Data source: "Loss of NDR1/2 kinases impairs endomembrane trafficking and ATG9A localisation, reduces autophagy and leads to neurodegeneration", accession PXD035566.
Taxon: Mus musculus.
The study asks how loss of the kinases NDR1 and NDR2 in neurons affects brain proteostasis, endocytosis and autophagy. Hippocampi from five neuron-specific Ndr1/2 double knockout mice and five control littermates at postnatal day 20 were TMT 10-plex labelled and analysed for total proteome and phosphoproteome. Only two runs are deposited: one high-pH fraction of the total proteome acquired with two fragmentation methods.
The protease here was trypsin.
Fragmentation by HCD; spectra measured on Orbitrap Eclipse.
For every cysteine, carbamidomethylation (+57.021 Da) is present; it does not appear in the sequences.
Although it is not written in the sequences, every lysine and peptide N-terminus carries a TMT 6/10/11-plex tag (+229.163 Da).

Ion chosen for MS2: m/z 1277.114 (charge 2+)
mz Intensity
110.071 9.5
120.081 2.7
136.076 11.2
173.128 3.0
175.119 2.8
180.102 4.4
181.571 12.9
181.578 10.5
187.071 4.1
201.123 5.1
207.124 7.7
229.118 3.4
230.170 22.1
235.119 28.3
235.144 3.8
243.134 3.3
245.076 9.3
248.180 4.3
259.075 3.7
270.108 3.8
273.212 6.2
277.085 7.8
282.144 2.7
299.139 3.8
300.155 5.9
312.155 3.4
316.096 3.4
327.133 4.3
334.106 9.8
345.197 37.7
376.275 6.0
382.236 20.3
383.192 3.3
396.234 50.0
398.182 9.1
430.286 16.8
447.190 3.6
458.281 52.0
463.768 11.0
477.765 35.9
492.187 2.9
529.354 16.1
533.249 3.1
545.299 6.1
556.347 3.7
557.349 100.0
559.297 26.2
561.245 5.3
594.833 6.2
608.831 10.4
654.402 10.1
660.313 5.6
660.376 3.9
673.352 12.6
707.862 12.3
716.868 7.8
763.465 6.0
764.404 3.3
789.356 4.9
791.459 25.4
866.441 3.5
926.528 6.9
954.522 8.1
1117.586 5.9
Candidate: DLVPHYYVESIADLM[Oxidation]EGLED
Confidence: fairly high, 90%
Modified residues: oxidation on M15
Molecular formula: C111[13C]4H174N23[15N]O39S
Calculated mass: 2552.2195 Da
Intensity explained: 65%
Bond coverage: 9 of 19
Neutral mass: 2552.213 Da
Order not fixed by the main ion series: V8-S10, I11-D13, L14-D20
Interpreted peaks:
| m/z | ion |
|---|---|
| 557.349 | b3 |
| 458.281 | b2 |
| 345.197 | b1 |
| 235.119 | internal PH |
| 791.459 | b5 |
| 230.170 | intact tag |
| 430.286 | a2 |
| 529.354 | a3 |
| 707.862 | b10-H2O 2+ |
| 136.076 | imm. Y |
| 654.402 | b4 |
| 334.106 | internal M[Oxidation]EG |
| 110.071 | imm. H |
| 245.076 | y2-H2O |
| 398.182 | internal PHY |
| 954.522 | b6 |
| 277.085 | internal M[Oxidation]E |
| 716.868 | b10 2+ |
| 207.124 | internal PH-CO |
| 926.528 | a6 |
| 763.465 | a5 |
| 300.155 | internal IAD |
| 1117.586 | b7 |
| 660.313 | internal PHYYV |
| 561.245 | internal PHYY |
| 201.123 | internal SI |
| 789.356 | internal PHYYVE |
| 327.133 | internal YY |
| 187.071 | internal AD |
| 299.139 | internal YY-CO |
| 259.075 | internal M[Oxidation]E-H2O |
| 447.190 | internal ADLM[Oxidation] |
| 866.441 | b13 2+ |
| 229.118 | internal VE |
| 316.096 | internal M[Oxidation]EG-H2O |
| 243.134 | internal LE |
| 764.404 | b11-H2O 2+ |
| 173.128 | internal SI-CO |